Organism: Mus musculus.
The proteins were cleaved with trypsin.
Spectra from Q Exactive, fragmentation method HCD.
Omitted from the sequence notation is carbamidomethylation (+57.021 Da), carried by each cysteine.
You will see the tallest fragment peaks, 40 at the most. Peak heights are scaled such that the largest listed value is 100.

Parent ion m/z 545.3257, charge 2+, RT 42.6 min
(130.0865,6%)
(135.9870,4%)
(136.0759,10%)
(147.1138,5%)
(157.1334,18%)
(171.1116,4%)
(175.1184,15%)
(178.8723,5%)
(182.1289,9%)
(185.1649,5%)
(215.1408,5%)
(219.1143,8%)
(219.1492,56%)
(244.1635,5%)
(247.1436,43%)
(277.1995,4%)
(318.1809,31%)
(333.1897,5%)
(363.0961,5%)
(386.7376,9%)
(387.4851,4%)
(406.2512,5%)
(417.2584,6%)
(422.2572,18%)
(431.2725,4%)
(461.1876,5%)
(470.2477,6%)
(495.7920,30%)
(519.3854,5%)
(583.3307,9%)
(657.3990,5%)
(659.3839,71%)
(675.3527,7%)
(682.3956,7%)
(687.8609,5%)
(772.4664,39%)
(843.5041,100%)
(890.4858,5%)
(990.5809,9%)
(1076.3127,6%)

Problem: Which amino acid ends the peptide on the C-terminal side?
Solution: It is arginine (R).

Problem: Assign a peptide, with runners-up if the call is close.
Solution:
1) VFAILENKR - firm, 99%

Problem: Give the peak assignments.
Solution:
175.1184 → y1
219.1143 → internal FA
219.1492 → a2
247.1436 → b2
318.1809 → b3
386.7376 → y6^2
417.2584 → y3
422.2572 → y7^2
431.2725 → b4
495.7920 → y8^2
659.3839 → y5
772.4664 → y6
843.5041 → y7
990.5809 → y8